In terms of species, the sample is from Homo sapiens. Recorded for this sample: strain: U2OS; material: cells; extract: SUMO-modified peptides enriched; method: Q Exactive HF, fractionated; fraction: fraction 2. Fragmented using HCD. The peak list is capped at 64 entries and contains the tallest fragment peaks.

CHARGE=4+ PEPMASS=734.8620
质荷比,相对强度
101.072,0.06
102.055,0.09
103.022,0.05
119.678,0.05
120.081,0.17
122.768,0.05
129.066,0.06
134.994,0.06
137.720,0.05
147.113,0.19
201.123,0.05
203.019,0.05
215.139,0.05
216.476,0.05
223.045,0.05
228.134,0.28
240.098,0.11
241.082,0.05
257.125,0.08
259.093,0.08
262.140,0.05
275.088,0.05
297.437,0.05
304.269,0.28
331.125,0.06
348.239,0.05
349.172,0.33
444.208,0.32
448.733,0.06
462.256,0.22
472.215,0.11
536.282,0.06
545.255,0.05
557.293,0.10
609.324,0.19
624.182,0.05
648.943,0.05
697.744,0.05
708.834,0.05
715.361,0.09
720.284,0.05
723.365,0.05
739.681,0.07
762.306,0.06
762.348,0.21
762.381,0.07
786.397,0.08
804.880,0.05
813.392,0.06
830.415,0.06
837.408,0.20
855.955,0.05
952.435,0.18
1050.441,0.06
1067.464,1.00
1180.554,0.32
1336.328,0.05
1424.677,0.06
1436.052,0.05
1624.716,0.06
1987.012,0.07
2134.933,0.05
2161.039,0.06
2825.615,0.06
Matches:
* DDLKINTDITGAKEELLDDNNFISDK (probable, 90%)
Modifications: none | Calculated monoisotopic mass: 2935.4298 Da | Error: -3.7 ppm | Species: Homo sapiens | Precursor neutral mass: 2935.419 Da | Order not shown by the fragments: D1-L16
Fragment annotation: internal GA-CO (101.07) | imm E (102.06) | imm F (120.08) | internal GA (129.07) | y1 (147.11) | internal IS (201.12) | internal IT (215.14) | internal IN (228.13) | internal EE-H2O (241.08) | internal EE (259.09) | y2 (262.14) | internal NTD (331.13) | y3 (349.17) | internal INTD (444.21) | y4 (462.26) | y5 (609.32) | y6 (723.37) | y7 (837.41) | y8 (952.44) | y9-NH3 (1050.44) | y9 (1067.46) | y10 (1180.55)